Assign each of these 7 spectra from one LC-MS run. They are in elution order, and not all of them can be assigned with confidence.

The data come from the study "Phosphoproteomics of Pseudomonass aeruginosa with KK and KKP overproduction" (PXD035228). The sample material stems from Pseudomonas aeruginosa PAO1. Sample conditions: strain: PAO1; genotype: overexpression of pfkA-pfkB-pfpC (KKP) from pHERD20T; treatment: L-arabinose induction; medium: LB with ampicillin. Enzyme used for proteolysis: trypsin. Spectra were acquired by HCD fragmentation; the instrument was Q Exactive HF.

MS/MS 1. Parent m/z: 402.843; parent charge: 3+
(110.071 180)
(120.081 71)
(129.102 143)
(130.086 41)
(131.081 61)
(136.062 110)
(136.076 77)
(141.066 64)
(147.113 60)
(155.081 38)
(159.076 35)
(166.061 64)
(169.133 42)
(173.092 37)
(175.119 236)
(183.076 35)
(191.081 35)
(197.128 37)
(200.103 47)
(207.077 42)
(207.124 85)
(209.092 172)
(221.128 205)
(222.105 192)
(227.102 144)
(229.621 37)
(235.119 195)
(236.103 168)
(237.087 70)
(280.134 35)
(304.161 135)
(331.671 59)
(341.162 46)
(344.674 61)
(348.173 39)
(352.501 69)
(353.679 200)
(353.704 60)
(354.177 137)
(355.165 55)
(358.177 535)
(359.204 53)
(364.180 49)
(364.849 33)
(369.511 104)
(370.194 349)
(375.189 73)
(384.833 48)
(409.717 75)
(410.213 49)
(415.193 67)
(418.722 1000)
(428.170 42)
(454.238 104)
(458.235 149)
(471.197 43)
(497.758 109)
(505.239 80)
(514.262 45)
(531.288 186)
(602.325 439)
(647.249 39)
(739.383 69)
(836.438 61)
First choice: MS(ph)APHAQVER at M+1 [firm, 99%]
Formula: C46H77N16O18PS
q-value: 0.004
Taxon: Pseudomonas aeruginosa
Neutral mass: 1205.507 Da (M+1 peak)
Annotation: [(110.071, "immonium H"), (175.119, "y1"), (304.161, "y2"), (370.194, "y6^2"), (409.717, "y7-18^2"), (410.213, "y7-17^2"), (418.722, "y7^2"), (454.238, "y8^2"), (514.262, "y4-17"), (531.288, "y4"), (602.325, "y5"), (739.383, "y6"), (836.438, "y7")]

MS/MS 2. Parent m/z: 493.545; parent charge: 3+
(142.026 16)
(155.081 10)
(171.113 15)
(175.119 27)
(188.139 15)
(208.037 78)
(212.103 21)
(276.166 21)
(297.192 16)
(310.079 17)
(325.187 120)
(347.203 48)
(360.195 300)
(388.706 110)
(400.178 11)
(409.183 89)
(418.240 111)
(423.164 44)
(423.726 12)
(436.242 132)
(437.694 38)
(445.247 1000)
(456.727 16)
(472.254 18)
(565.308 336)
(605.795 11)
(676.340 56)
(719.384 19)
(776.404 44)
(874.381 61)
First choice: GNS(ph)EVGHMNLGAGR [tentative, 45%]
Neutral mass: 1477.613 Da
Annotation: [(175.119, "y1"), (360.195, "y4"), (456.727, "y9^2")]

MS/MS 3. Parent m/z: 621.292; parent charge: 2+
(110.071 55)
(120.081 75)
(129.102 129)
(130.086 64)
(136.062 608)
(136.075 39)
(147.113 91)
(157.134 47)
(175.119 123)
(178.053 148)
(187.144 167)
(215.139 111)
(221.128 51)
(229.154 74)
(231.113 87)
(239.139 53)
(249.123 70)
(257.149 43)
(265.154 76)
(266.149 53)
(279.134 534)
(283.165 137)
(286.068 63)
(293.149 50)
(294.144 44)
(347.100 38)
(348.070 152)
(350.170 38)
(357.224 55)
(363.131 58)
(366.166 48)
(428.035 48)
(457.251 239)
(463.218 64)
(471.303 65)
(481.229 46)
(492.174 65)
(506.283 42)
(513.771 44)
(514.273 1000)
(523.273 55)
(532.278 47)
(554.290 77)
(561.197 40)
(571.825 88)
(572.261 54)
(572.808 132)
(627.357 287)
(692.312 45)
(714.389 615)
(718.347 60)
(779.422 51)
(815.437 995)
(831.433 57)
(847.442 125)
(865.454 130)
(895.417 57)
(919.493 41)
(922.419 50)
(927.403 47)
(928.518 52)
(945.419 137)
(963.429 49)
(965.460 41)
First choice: MT(ph)LTSIGPANR at M+1 [firm, 99%]
Formula: C48H86N15O19PS
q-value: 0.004
Taxon: Pseudomonas aeruginosa
Neutral mass: 1240.569 Da (M+1 peak)
Annotation: [(175.119, "y1"), (187.144, "int LT-28"), (215.139, "int LT"), (457.251, "y4"), (506.283, "y10-98^2"), (514.273, "y5"), (627.357, "y6"), (714.389, "y7"), (815.437, "y8"), (928.518, "y9")]

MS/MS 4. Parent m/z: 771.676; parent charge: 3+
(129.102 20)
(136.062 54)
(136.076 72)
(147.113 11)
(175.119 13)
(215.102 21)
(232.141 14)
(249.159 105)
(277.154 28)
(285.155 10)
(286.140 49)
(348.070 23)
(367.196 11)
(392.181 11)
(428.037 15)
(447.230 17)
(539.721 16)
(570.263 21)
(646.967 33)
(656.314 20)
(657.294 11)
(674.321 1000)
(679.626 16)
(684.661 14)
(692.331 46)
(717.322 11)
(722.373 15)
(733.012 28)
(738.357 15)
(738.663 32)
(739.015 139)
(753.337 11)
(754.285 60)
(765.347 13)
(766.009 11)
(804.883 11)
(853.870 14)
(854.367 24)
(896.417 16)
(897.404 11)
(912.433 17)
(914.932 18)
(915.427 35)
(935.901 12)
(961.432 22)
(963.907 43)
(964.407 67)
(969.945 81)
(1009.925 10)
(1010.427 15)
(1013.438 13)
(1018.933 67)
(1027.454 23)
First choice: YIN(deam)GKDIDGT(ph)KMSDNNVGYK [fair, 75%]
Neutral mass: 2312.006 Da
Annotation: [(129.102, "y1-18"), (136.076, "immonium Y"), (147.113, "y1"), (249.159, "a2"), (277.154, "b2"), (286.140, "int IN(deam)G"), (367.196, "y3"), (392.181, "b3"), (674.321, "b6-18"), (679.626, "y18^3"), (692.331, "b6"), (717.322, "y19^3"), (739.015, "prec-98^3"), (766.009, "prec-17^3"), (896.417, "y8"), (912.433, "y17-98^2"), (961.432, "y17^2"), (969.945, "y18-98^2"), (1009.925, "y18-18^2"), (1010.427, "y9-17"), (1018.933, "y18^2"), (1027.454, "y9")]

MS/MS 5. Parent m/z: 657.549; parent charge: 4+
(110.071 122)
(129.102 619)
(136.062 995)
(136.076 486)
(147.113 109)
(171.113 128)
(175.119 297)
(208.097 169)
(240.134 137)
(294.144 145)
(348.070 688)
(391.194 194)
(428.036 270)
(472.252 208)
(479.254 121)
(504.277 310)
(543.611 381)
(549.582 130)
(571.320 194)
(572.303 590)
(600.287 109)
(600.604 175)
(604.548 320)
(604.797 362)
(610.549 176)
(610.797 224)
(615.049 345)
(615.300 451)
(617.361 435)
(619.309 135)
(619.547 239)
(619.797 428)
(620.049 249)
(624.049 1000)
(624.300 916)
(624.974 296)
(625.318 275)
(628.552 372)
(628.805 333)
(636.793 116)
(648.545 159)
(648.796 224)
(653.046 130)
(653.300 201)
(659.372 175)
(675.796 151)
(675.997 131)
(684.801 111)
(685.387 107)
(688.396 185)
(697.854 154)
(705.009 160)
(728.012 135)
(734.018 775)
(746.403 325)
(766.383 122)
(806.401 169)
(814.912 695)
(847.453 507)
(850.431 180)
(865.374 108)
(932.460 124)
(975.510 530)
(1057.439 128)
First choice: MSKSS(ph)YYAPHGGHPAQTELLTDR at M+1 [speculative, 25%]; MSKSSY(ph)YAPHGGHPAQTELLTDR at M+1 [speculative, 25%]; MSKS(ph)SYYAPHGGHPAQTELLTDR at M+1 [speculative, 20%]; MS(ph)KSSYYAPHGGHPAQTELLTDR at M+1 [speculative, 15%]
Taxon: Pseudomonas aeruginosa
Neutral mass: 2626.167 Da (M+1 peak)
Annotation for the first candidate: [(110.071, "immonium H"), (136.076, "immonium Y"), (175.119, "y1"), (391.194, "y3"), (479.254, "y8-18^2"), (504.277, "y4"), (543.611, "y15^3"), (572.303, "y10^2"), (617.361, "y5"), (653.046, "prec-17^4"), (653.300, "prec-17^4 M+1"), (675.997, "y18^3"), (697.854, "y13^2"), (746.403, "y6"), (766.383, "y14^2"), (806.401, "y15-17^2"), (814.912, "y15^2"), (847.453, "y7"), (850.431, "y16^2"), (975.510, "y8")]

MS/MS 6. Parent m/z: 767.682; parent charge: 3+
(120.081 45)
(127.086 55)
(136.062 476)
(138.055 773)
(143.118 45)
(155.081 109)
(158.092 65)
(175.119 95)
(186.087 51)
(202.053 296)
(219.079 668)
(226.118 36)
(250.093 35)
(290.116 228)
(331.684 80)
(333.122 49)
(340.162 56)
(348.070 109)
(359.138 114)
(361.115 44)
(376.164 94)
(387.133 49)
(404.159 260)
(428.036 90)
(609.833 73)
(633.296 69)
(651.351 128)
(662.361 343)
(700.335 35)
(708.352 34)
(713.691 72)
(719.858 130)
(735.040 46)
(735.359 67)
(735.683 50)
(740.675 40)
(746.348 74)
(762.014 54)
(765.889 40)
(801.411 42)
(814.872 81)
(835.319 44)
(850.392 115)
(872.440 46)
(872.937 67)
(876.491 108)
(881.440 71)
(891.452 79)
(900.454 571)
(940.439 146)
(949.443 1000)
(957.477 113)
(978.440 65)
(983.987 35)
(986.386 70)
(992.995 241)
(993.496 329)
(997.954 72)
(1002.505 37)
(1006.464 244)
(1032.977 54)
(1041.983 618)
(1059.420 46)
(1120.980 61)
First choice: AM(ox)ANPTANDT(ph)RADTLPSGFVR [good, 95%]
Formula: C92H150N29O36PS
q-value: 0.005
Taxon: Pseudomonas aeruginosa
Neutral mass: 2300.024 Da
Annotation: [(120.081, "immonium F"), (155.081, "b2-64"), (158.092, "y1-17"), (175.119, "y1"), (186.087, "int AN"), (219.079, "b2"), (226.118, "b3-64"), (290.116, "b3"), (331.684, "y6^2"), (333.122, "int M(ox)AN"), (340.162, "b4-64"), (376.164, "a4"), (387.133, "b4-17"), (404.159, "b4"), (609.833, "y11^2"), (651.351, "y12-98^2"), (662.361, "y6"), (700.335, "y12^2"), (746.348, "prec-64^3"), (765.889, "y14-98^2"), (801.411, "y15-98^2"), (814.872, "y14^2"), (850.392, "y15^2"), (876.491, "y8"), (900.454, "y17-98^2"), (940.439, "y17-18^2"), (949.443, "y17^2"), (957.477, "y18-98^2"), (992.995, "y19-98^2"), (993.496, "y19-98^2 M+1"), (997.954, "y18-17^2"), (1006.464, "y18^2"), (1032.977, "y19-18^2"), (1041.983, "y19^2")]

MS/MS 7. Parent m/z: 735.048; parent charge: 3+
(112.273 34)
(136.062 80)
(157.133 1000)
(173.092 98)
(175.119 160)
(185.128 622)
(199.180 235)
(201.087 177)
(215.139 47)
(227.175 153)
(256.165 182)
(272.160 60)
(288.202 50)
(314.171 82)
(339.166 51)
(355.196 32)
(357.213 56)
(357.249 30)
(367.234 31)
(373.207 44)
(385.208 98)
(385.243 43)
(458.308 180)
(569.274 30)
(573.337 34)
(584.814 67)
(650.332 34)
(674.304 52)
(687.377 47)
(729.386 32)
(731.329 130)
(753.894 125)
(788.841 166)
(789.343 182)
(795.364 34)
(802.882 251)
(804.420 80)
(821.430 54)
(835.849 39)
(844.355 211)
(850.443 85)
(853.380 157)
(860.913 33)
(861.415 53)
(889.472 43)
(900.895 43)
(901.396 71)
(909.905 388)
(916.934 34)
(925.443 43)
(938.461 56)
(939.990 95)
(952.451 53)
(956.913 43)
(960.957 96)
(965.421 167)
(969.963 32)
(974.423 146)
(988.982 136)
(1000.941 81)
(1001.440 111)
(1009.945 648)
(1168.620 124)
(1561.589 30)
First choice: ILTGITPTGT(ph)PHLGNYAGAIR [tentative, 60%]; ILTGITPT(ph)GTPHLGNYAGAIR [speculative, 30%]
Taxon: Pseudomonas aeruginosa
Neutral mass: 2202.122 Da
Annotation for the first candidate: [(175.119, "y1"), (199.180, "a2"), (227.175, "b2"), (272.160, "int LTG"), (288.202, "y2"), (357.249, "a4"), (367.234, "b4-18"), (373.207, "int TGIT"), (385.243, "b4"), (584.814, "y11^2"), (753.894, "y15-98^2"), (802.882, "y15^2"), (804.420, "y16-98^2"), (821.430, "y8"), (889.472, "y18-98^2"), (938.461, "y18^2"), (939.990, "y19-98^2"), (988.982, "y19^2"), (1168.620, "y11")]